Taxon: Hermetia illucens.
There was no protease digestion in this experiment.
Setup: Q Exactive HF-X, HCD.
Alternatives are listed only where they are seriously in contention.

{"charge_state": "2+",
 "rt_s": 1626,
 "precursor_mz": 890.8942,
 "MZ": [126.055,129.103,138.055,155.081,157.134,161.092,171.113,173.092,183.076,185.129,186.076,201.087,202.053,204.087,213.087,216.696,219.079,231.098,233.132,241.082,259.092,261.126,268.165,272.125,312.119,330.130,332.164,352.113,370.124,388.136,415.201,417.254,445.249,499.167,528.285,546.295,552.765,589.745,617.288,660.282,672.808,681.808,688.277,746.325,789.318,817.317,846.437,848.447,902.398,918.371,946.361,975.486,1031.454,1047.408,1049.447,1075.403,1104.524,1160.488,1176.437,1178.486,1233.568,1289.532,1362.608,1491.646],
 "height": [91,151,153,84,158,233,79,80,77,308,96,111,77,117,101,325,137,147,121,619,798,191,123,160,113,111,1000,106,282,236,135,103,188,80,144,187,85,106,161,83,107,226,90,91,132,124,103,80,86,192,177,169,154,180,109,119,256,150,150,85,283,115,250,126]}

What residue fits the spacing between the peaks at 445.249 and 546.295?
That is a gap of 101.046, so it matches threonine (T) (residue mass 101.048).

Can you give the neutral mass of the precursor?
The neutral mass is 1779.774 Da, from (m/z − 1.00728) × 2.

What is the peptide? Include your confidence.
IAM(+15.99)LTGKDEEEEEEAA, high

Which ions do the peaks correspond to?
a2 157.13
y2 161.09
b2 185.13
b3-CH4SO 268.17
y3-H2O 272.13
int(EEA-H2O) 312.12
int(EEA) 330.13
b3 332.16
int(EEE-H2O) 370.12
int(EEE) 388.14
a4 417.25
b4 445.25
b5-H2O 528.29
b5 546.30
b10++ 552.77
b11++ 617.29
b12-H2O++ 672.81
b12++ 681.81
b13++ 746.33
b8 846.44
b9 975.49
b10 1104.52
b11 1233.57
b12 1362.61
b13 1491.65

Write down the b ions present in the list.
b2, b3, b4, b5, b8, b9, b10, b11, b12 and b13.

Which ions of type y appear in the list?
y2.

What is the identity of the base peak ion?
m/z 332.164, ion b3, the first 3 residues (IAM), charge 1+.